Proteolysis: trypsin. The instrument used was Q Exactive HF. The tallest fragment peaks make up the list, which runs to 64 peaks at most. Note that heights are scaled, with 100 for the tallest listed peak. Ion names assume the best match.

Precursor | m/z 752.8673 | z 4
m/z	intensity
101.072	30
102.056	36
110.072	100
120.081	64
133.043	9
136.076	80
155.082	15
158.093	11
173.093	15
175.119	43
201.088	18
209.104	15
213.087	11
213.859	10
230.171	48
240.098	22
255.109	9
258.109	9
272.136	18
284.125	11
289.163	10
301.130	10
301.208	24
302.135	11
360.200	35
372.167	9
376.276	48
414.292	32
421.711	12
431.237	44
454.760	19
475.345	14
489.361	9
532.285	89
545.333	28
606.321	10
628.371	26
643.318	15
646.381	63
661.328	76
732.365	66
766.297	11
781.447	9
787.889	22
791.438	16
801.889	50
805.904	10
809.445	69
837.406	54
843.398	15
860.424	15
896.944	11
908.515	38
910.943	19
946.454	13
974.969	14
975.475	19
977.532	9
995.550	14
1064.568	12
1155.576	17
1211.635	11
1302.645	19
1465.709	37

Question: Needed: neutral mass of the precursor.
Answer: 3007.440 Da, from (m/z − 1.00728) × 4.

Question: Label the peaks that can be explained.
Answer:
ion	m/z
y1 +R	175.119
y2 +N	289.163
y3 +A	360.200
y4 +A	431.237
y5 +T	532.285
y6 +E	661.328
y7 +A	732.365
y8 +Q	860.424
b1 +[+229.1629]-A	301.208
b2 +I	414.292
b3 +M	545.333
b4 +T	646.381
b5 +Y	809.445
b6 +V	908.515
b7 +S	995.550
b8 +C[+57.0215]	1155.576
b9 +F	1302.645
b10 +Y	1465.709
b11++ +H	801.889
b12++ +A	837.406
b13++ +F	910.943
b14++ +A	946.454
b15++ +G	974.969
y1-NH3	158.093
y2-NH3	272.136
y6-H2O	643.318
y8-NH3	843.398
y8-H2O++	421.711
b4-H2O	628.371
b5-H2O	791.438
b7-H2O	977.532
a5	781.447
int. TA-H2O	155.082
int. TA	173.093
int. AE	201.088
int. HA	209.104
int. EQ-H2O	240.098
int. EQ	258.109
int. AET-H2O	284.125
int. YH	301.130
int. AET	302.135
int. YHA	372.167
Q immonium	101.072
E immonium	102.056
H immonium	110.072
F immonium	120.081
C(cam) immonium	133.043
Y immonium	136.076
tag ion	230.171
b15++ isotope	975.475

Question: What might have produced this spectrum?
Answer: [+229.1629]-AIMTYVSC[+57.0215]FYHAFAGAEQAETAANR [very high]

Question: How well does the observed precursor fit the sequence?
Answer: The calculated m/z equals 752.8613; accordingly, the error equals +8.0 ppm.

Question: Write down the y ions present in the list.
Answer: y1, y2, y3, y4, y5, y6, y7 and y8.